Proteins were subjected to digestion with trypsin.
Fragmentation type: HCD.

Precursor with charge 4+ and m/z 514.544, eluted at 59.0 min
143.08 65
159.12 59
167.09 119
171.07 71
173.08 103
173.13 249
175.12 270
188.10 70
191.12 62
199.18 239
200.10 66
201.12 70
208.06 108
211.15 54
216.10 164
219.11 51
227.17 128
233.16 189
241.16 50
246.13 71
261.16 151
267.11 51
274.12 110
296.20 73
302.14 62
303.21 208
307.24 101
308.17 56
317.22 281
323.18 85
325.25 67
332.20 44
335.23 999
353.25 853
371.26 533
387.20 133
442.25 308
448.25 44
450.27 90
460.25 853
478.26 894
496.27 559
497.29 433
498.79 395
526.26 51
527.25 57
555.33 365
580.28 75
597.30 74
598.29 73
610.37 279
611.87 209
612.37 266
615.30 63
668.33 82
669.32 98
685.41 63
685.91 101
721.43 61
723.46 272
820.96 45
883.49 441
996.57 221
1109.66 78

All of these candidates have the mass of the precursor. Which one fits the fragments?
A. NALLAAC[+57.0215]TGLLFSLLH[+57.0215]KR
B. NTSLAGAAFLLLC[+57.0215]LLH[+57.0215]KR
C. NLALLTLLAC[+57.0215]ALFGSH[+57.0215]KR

(B)
Matched b and y ion counts: 5 for A, 15 for B and 3 for C.

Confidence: 90%
Ion assignments: 175.12 (y1) | 188.10 (a2) | 200.10 (int. AGA) | 216.10 (b2) | 303.21 (y2) | 332.20 (int. AFL) | 387.20 (int. LLC[+57.0215]) | 442.25 (y6^2) | 497.29 (y3) | 498.79 (y7^2) | 526.26 (b6-H2O) | 527.25 (b6-NH3) | 555.33 (y8^2) | 597.30 (b7-H2O) | 610.37 (y4) | 611.87 (y9^2) | 612.37 (y9^2+i) | 615.30 (b7) | 668.33 (b8-H2O) | 669.32 (b8-NH3) | 685.41 (y10^2) | 685.91 (y10^2+i) | 723.46 (y5) | 883.49 (y6) | 996.57 (y7) | 1109.66 (y8)